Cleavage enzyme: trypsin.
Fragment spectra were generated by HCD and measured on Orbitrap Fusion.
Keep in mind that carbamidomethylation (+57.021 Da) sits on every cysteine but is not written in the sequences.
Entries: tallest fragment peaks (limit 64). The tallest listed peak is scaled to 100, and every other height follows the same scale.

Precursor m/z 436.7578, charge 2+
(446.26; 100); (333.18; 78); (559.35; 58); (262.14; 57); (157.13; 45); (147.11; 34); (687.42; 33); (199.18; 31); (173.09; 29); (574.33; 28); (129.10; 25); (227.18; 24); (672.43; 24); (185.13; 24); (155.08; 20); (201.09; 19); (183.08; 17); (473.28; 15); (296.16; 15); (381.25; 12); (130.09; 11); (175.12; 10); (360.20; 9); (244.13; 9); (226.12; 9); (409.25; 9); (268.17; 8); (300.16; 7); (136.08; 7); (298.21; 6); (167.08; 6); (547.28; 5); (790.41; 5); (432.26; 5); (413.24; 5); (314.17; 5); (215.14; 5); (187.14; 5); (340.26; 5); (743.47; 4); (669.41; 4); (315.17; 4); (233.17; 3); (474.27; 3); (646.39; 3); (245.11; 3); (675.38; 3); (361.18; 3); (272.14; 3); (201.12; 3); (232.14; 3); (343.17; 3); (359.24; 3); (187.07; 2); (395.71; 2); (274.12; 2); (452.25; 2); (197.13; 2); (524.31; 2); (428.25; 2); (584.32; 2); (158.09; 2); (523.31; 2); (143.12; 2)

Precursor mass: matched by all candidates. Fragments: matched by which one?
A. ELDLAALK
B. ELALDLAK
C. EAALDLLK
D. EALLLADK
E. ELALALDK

Choice D (EALLLADK). b and y ion matches: 2 for A, 5 for B, 4 for C, 9 for D and 6 for E.

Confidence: high, 99%
Fragment matches: 129.10: y1-H2O | 130.09: y1-NH3 | 147.11: y1 | 173.09: a2 | 183.08: b2-H2O | 187.07: internal AD | 199.18: internal LL-CO | 201.09: b2 | 227.18: internal LL | 244.13: y2-H2O | 245.11: y2-NH3 | 262.14: y2 | 296.16: b3-H2O | 300.16: internal LAD | 314.17: b3 | 315.17: y3-H2O | 333.18: y3 | 340.26: internal LLL | 409.25: b4-H2O | 413.24: internal LLAD | 428.25: y4-H2O | 446.26: y4 | 559.35: y5 | 672.43: y6 | 743.47: y7
Probable co-eluting peptide: AILTLANR/2 at m/z 436.27, with 175.12: y1 | 185.13: b2 | 298.21: b3 | 360.20: y3 | 473.28: y4 | 574.33: y5 | 687.42: y6